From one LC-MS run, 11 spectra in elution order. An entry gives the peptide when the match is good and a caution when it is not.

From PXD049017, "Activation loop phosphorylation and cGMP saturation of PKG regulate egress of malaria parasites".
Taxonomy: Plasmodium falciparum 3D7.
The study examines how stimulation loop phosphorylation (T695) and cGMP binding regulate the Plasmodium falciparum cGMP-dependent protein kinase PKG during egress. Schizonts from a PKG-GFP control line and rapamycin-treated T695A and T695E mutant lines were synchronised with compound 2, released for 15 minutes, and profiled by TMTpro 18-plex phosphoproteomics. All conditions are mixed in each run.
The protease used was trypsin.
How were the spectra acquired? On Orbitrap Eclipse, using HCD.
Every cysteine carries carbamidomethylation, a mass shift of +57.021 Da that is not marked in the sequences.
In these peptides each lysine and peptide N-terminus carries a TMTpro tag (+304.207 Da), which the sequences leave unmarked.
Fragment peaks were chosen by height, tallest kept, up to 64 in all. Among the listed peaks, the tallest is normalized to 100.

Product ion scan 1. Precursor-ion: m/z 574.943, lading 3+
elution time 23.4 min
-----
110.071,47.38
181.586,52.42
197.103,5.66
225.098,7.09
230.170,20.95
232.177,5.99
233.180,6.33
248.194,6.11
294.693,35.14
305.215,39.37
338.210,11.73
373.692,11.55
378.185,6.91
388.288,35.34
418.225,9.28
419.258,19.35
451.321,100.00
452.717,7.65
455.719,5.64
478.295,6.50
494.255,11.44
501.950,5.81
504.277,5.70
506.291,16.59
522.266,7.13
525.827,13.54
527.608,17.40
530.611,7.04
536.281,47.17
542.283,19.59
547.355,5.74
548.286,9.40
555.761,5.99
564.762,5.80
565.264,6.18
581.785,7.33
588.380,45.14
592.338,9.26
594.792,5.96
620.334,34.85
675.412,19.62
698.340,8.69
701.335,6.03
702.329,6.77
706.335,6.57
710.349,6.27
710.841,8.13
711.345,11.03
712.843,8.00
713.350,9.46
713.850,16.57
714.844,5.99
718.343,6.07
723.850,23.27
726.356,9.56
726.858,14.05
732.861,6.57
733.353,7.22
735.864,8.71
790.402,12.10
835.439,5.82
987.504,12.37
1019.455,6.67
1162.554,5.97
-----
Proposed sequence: NSNTS[+79.9663]CSHK
Est. probability: 0.70
Also possible: NSNT[+79.9663]SCSHK, probability 0.25
Fragment assignments (first sequence):
- y1+ +K, 451.321
- y2+ +H, 588.380
- y2++, 294.693
- y3+ +S, 675.412
- y3++, 338.210
- y4+ +C, 835.439
- y4++, 418.225
- b1+ +N, 419.258
- b2+ +S, 506.291
- b3+ +N, 620.334
- b5-H3PO4+, 790.402
- a2+, 478.295
- a3+, 592.338
- precursor-H3PO4+++, 542.283
- internal SH-CO, 197.103
- internal SH, 225.098
- imm. H, 110.071
- whole tag, 305.215

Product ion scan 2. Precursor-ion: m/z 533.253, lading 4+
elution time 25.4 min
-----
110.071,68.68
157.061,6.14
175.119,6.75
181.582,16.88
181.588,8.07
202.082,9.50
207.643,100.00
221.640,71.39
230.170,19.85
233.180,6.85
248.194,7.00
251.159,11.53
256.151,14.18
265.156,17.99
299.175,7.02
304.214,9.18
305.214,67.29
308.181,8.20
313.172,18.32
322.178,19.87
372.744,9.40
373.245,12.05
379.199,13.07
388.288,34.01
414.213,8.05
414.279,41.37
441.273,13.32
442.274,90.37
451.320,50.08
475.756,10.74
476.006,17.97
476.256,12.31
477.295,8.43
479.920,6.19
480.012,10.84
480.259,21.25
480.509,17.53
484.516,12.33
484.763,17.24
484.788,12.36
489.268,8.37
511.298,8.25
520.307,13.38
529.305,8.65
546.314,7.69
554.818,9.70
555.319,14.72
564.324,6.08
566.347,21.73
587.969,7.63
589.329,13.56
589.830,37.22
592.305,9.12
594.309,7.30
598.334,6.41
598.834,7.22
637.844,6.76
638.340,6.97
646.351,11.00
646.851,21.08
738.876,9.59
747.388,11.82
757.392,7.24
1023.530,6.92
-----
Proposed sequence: HSNNS[+79.9663]S[+79.9663]SAHHRK
Est. probability: 0.90
Also possible: HSNNS[+79.9663]SS[+79.9663]AHHRK, probability 0.05
Fragment assignments (first sequence):
- y1+ +K, 451.320
- y2++ +R, 304.214
- y3++ +H, 372.744
- y4++ +H, 441.273
- y6++ +SA, 520.307
- b1+ +H, 442.274
- b1++, 221.640
- b2+ +S, 529.305
- b2++, 265.156
- b3++ +N, 322.178
- b4+ +N, 757.392
- b4++, 379.199
- y7-H3PO4++, 554.818
- b2-H2O+, 511.298
- b2-H2O++, 256.151
- b3-H2O++, 313.172
- a1+, 414.279
- internal SN, 202.082
- imm. H, 110.071
- whole tag, 305.214

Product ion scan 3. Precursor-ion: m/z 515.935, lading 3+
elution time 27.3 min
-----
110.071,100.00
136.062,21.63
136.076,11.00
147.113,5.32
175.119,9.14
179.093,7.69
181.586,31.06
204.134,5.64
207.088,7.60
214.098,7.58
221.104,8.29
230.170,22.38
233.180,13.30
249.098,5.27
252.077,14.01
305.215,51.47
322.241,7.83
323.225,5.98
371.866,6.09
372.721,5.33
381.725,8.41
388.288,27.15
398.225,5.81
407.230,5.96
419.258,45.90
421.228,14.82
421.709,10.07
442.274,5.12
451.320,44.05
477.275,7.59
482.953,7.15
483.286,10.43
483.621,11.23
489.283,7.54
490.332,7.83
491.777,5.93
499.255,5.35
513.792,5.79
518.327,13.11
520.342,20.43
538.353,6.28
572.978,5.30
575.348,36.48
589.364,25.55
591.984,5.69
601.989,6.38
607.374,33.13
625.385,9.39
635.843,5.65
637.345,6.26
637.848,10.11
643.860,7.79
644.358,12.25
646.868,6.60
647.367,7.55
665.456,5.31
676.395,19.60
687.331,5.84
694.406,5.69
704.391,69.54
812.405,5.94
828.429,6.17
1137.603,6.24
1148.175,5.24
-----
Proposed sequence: NVGEHS[+79.9663]SK
Est. probability: 0.55
Also possible: NVGEHSS[+79.9663]K, probability 0.45
Fragment assignments (first sequence):
- y1+ +K, 451.320
- y2+ +S, 538.353
- y4++ +HS[+79.9663], 421.709
- b1+ +N, 419.258
- b2+ +V, 518.327
- b3+ +G, 575.348
- b4+ +E, 704.391
- b5++ +H, 421.228
- y2-H2O+, 520.342
- y3-H3PO4+, 607.374
- y4-H3PO4++, 372.721
- b7-H3PO4++, 499.255
- a2+, 490.332
- a4+, 676.395
- imm. H, 110.071
- whole tag, 305.215

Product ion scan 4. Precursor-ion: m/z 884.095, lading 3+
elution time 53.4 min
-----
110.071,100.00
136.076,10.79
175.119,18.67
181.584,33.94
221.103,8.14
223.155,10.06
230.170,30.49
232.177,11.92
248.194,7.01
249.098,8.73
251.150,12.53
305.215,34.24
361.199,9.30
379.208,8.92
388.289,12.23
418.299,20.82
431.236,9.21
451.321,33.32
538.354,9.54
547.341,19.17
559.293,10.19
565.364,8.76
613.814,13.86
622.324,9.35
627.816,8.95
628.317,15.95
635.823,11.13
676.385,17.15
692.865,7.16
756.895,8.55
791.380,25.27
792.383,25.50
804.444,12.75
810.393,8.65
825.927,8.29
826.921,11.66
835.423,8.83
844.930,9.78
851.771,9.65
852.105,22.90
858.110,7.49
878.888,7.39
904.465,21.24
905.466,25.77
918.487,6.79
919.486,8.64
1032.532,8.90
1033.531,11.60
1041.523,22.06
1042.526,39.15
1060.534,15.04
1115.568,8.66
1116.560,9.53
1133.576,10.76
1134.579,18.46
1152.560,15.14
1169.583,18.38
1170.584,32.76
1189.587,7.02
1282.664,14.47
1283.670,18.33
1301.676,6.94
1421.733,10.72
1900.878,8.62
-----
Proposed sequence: LEEQNNTHLQHLYS[+79.9663]QQQR
Est. probability: 0.99
Fragment assignments:
- y1+ +R, 175.119
- y3+ +QQ, 431.236
- y4+ +Q, 559.293
- b1+ +L, 418.299
- b2+ +E, 547.341
- b3+ +E, 676.385
- b4+ +Q, 804.444
- b5+ +N, 918.487
- b6+ +N, 1032.532
- b7+ +T, 1133.576
- b8++ +H, 635.823
- y5-H3PO4+, 628.317
- y6-H3PO4+, 791.380
- y7-H3PO4+, 904.465
- y8-H3PO4+, 1041.523
- y9-H3PO4+, 1169.583
- y10-H3PO4+, 1282.664
- b7-H2O+, 1115.568
- b7-NH3+, 1116.560
- b17-H3PO4++, 1189.587
- internal HLQ, 379.208
- imm. H, 110.071
- imm. Y, 136.076
- whole tag, 305.215
- y6-H3PO4+ M+1, 792.383
- y10-H3PO4+ M+1, 1283.670

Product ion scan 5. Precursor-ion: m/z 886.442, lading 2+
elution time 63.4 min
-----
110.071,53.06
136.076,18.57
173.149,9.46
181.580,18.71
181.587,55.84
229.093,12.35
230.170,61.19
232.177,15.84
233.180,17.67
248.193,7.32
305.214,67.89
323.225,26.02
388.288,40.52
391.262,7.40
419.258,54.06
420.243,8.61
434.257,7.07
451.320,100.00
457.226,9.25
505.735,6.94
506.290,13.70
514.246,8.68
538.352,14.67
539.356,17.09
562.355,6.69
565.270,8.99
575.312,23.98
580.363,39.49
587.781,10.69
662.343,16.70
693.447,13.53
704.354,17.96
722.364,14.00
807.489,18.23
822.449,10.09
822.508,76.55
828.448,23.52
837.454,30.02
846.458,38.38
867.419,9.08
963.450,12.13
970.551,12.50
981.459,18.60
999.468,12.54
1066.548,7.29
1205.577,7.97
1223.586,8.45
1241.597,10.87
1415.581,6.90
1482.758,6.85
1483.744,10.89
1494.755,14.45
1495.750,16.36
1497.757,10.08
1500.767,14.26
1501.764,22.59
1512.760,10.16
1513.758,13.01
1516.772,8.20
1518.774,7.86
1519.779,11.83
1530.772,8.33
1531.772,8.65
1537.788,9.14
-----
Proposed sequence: NSS[+79.9663]EYNIEK
Est. probability: 0.99
Fragment assignments:
- y1+ +K, 451.320
- y2+ +E, 580.363
- y3+ +I, 693.447
- y4+ +N, 807.489
- y5+ +Y, 970.551
- b1+ +N, 419.258
- b2+ +S, 506.290
- y2-H2O+, 562.355
- b3-H3PO4+, 575.312
- b4-H3PO4+, 704.354
- b5-H3PO4+, 867.419
- b6-H3PO4+, 981.459
- b8-H3PO4+, 1223.586
- a1+, 391.262
- precursor-H3PO4++, 837.454
- imm. Y, 136.076
- whole tag, 305.214

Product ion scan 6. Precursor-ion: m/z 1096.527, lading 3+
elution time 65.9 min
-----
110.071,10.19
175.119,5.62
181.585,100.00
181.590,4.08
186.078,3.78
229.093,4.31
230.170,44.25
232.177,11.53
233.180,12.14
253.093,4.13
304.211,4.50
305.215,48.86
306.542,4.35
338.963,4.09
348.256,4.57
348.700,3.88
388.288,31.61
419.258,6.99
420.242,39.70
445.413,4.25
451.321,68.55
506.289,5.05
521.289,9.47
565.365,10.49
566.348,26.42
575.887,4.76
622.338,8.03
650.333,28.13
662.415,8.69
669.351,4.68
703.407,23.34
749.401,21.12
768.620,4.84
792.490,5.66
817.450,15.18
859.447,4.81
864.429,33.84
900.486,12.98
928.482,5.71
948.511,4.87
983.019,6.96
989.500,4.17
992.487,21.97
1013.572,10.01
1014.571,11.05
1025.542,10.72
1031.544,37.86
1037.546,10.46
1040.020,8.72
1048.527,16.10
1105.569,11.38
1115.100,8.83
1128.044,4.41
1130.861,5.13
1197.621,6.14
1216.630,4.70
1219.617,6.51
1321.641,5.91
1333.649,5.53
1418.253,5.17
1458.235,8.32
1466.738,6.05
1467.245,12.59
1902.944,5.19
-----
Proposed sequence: DTEVDQINNKES[+79.9663]DIT[+79.9663]NHDK
Est. probability: 0.99
Fragment assignments:
- y1+ +K, 451.321
- y2+ +D, 566.348
- y3+ +H, 703.407
- y4+ +N, 817.450
- b1+ +D, 420.242
- b2+ +T, 521.289
- b3+ +E, 650.333
- b4+ +V, 749.401
- b5+ +D, 864.429
- b6+ +Q, 992.487
- b7+ +I, 1105.569
- b8+ +N, 1219.617
- b9+ +N, 1333.649
- y5-H3PO4+, 900.486
- y6-H3PO4+, 1013.572
- b13-H3PO4++, 1040.020
- a3+, 622.338
- internal NN, 229.093
- internal HD, 253.093
- imm. H, 110.071
- whole tag, 305.215
- y6-H3PO4+ M+1, 1014.571

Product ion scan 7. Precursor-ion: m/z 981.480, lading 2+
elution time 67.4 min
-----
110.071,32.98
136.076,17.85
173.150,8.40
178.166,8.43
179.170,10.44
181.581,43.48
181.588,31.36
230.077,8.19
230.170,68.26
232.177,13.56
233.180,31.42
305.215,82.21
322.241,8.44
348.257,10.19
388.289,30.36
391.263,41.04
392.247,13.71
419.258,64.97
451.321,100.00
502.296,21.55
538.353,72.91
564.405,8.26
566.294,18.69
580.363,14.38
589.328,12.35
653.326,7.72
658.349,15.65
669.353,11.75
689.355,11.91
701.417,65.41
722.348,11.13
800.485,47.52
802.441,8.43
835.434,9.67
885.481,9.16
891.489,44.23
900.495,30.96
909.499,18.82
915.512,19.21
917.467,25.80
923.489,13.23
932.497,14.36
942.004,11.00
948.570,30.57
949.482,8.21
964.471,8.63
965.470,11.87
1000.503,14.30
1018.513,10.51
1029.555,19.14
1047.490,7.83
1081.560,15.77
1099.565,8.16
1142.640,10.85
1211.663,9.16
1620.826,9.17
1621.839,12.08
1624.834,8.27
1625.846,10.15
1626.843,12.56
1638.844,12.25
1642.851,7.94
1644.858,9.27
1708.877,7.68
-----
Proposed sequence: NM[+15.9949]SS[+79.9663]LNDVYSK
Est. probability: 0.98
Fragment assignments:
- y1+ +K, 451.321
- y2+ +S, 538.353
- y3+ +Y, 701.417
- y4+ +V, 800.485
- y5+ +D, 915.512
- y6+ +N, 1029.555
- y7+ +L, 1142.640
- b1+ +N, 419.258
- b2+ +M[+15.9949], 566.294
- b3+ +S, 653.326
- y8-H3PO4+, 1211.663
- b2-CH4SO+, 502.296
- b3-CH4SO+, 589.328
- b4-H3PO4+, 722.348
- b5-H3PO4+, 835.434
- b6-H3PO4+, 949.482
- a1+, 391.263
- precursor-H3PO4++, 932.497
- imm. Y, 136.076
- whole tag, 305.215

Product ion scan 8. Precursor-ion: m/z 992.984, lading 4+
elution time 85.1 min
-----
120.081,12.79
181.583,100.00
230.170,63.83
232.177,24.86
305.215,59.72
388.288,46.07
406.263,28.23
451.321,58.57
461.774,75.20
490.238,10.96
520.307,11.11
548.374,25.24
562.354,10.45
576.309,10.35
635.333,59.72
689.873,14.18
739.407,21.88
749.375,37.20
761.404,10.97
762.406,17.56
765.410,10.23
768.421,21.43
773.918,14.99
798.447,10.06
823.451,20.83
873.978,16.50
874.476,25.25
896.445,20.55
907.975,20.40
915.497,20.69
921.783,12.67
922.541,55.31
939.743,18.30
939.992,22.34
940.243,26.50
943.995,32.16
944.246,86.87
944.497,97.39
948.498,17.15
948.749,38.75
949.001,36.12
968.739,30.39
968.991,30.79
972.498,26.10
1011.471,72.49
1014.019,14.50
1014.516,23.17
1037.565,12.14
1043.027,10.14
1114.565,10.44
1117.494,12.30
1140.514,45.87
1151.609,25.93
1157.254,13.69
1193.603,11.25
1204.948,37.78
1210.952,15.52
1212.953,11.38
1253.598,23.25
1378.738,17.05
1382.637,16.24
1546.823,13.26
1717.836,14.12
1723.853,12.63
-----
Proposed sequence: TNDNFDEIEKET[+79.9663]TVS[+79.9663]VNINDSNNRK
Est. probability: 0.95
Fragment assignments:
- y1+ +K, 451.321
- y5+, 922.541
- y5++, 461.774
- y6+ +D, 1037.565
- y7+ +N, 1151.609
- y7++, 576.309
- y9+ +NI, 1378.738
- y9++, 689.873
- y10++ +V, 739.407
- b1+ +T, 406.263
- b2+ +N, 520.307
- b3+ +D, 635.333
- b4+ +N, 749.375
- b5+ +F, 896.445
- b6+ +D, 1011.471
- b7+ +E, 1140.514
- b8+ +I, 1253.598
- b9+ +E, 1382.637
- b10++ +K, 907.975
- b11++ +E, 972.498
- y11-H3PO4+, 1546.823
- y11-H3PO4++, 773.918
- y12-H3PO4++, 823.451
- y13-H3PO4++, 873.978
- b12-H3PO4++, 1014.019
- internal EK, 562.354
- imm. F, 120.081
- whole tag, 305.215
- y13-H3PO4++ M+1, 874.476
- b12-H3PO4++ M+1, 1014.516

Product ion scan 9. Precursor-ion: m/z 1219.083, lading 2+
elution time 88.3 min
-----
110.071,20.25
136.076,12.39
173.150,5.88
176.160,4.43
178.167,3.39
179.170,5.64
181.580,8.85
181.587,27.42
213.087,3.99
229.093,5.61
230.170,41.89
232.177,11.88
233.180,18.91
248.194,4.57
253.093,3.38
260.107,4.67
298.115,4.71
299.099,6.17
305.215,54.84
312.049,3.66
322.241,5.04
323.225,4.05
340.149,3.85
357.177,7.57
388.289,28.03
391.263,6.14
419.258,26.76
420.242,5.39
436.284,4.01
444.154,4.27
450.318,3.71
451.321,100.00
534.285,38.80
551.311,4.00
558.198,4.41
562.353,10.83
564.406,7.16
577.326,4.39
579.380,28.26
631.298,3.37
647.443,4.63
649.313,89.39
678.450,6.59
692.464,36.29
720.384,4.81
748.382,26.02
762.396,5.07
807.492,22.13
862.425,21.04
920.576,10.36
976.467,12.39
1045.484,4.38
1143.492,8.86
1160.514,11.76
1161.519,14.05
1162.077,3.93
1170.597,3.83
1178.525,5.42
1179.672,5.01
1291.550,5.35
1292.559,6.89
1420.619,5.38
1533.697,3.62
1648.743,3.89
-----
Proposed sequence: NDDVNNS[+79.9663]DMQIDLQK
Est. probability: 0.99
Fragment assignments:
- y1+ +K, 451.321
- y2+ +Q, 579.380
- y3+ +L, 692.464
- y4+ +D, 807.492
- y5+ +I, 920.576
- y7+ +MQ, 1179.672
- b1+ +N, 419.258
- b2+ +D, 534.285
- b3+ +D, 649.313
- b4+ +V, 748.382
- b5+ +N, 862.425
- b6+ +N, 976.467
- y2-NH3+, 562.353
- b3-H2O+, 631.298
- b7-H3PO4+, 1045.484
- b8-H3PO4+, 1160.514
- b9-H3PO4+, 1291.550
- a1+, 391.263
- a4+, 720.384
- internal NN, 229.093
- internal MQ, 260.107
- internal QID, 357.177
- whole tag, 305.215
- b8-H3PO4+ M+1, 1161.519
- b9-H3PO4+ M+1, 1292.559

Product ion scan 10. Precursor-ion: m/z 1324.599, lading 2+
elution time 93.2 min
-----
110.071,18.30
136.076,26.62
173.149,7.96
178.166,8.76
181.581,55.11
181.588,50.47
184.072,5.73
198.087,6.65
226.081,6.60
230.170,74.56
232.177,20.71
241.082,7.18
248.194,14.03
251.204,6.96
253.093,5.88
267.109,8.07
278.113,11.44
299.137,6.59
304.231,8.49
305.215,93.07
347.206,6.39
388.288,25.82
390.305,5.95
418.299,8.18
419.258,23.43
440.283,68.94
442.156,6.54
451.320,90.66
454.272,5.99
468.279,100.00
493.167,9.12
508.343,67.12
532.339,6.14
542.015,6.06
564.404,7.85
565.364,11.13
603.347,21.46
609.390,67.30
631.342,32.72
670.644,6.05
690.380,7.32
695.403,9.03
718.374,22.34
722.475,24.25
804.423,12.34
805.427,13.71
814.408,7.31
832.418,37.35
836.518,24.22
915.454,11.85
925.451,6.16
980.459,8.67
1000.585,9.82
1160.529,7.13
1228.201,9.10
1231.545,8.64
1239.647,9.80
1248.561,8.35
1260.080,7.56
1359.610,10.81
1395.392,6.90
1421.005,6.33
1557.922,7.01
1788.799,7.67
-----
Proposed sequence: YYSNM[+15.9949]MS[+79.9663]DQEYNITGK
Est. probability: 0.55
Also possible: YYSNMM[+15.9949]S[+79.9663]DQEYNITGK, probability 0.45
Fragment assignments (first sequence):
- y1+ +K, 451.320
- y2+ +G, 508.343
- y3+ +T, 609.390
- y4+ +I, 722.475
- y5+ +N, 836.518
- b1+ +Y, 468.279
- b2+ +Y, 631.342
- b3+ +S, 718.374
- b4+ +N, 832.418
- y8-NH3+, 1239.647
- b4-H2O+, 814.408
- b5-CH4SO+, 915.454
- a1+, 440.283
- a2+, 603.347
- a3+, 690.380
- a4+, 804.423
- internal YN, 278.113
- imm. Y, 136.076
- whole tag, 305.215

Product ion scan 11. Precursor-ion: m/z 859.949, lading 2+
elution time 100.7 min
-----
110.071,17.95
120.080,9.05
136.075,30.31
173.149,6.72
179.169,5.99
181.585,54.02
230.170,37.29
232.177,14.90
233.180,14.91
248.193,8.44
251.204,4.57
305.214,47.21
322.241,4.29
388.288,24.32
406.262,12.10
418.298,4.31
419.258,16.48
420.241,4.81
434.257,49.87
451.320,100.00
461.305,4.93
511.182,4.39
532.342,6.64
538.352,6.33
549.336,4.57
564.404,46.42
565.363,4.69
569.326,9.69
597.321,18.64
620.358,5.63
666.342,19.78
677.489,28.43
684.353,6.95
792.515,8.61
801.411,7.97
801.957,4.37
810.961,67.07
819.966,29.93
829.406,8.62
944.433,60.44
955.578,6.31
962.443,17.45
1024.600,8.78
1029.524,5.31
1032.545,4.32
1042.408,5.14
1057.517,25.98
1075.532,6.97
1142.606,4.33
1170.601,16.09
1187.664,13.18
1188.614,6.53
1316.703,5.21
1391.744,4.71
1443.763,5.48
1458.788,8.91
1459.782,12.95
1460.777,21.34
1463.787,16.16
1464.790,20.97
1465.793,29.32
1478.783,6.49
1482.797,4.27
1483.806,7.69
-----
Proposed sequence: EYS[+79.9663]YDILK
Est. probability: 0.99
Fragment assignments:
- y1+ +K, 451.320
- y2+ +L, 564.404
- y3+ +I, 677.489
- y4+ +D, 792.515
- y5+ +Y, 955.578
- b1+ +E, 434.257
- b2+ +Y, 597.321
- b5+ +S[+79.9663]YD, 1042.408
- y6-H3PO4+, 1024.600
- y7-H3PO4+, 1187.664
- b3-H3PO4+, 666.342
- b4-H3PO4+, 829.406
- b5-H3PO4+, 944.433
- b6-H3PO4+, 1057.517
- b7-H3PO4+, 1170.601
- a1+, 406.262
- a2+, 569.326
- precursor-H3PO4++, 810.961
- imm. Y, 136.075
- whole tag, 305.214